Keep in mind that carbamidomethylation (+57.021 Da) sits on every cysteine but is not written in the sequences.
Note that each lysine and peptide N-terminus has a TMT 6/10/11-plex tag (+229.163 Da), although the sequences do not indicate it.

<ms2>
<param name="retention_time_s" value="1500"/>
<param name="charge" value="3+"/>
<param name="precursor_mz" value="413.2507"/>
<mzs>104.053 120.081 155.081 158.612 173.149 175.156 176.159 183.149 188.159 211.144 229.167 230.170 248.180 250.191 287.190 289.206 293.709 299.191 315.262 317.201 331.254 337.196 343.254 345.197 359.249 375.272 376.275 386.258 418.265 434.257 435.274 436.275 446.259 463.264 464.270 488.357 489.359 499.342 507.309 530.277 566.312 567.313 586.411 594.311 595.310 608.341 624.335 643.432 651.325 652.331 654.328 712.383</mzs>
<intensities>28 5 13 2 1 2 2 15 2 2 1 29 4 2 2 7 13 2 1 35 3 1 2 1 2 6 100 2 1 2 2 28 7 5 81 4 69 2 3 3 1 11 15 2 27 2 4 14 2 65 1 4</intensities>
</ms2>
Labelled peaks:
104.053: imm. M
120.081: imm. F
155.081: int GP
183.149: int PL-CO
211.144: int PL
230.170: whole tag
289.206: a1
293.709: y3^2
317.201: b1
359.249: y1-NH3
376.275: y1
436.275: a2
446.259: b2-H2O
464.270: b2
489.359: y2
567.313: a3
586.411: y3
595.310: b3
624.335: a4
643.432: y4
652.331: b4
Best match: SFMGPLK (secure, 99%)
Formula: C52[13C]8H98N10[15N]2O13S | Calculated mass: 1236.7306 Da | Precursor error: -0.3 ppm | Bonds covered: 6 of 6 | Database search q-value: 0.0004 | Measured neutral mass: 1236.730 Da | Order taken from the database: none

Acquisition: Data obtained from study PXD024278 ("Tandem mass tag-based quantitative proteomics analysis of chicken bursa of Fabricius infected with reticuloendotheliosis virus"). The origin of the sample is Gallus gallus. Experimental condition: strain: specific-pathogen-free chicken; material: bursa of Fabricius; fraction: 5. Enzyme: trypsin. Instrument: Q Exactive Plus; fragmentation: HCD.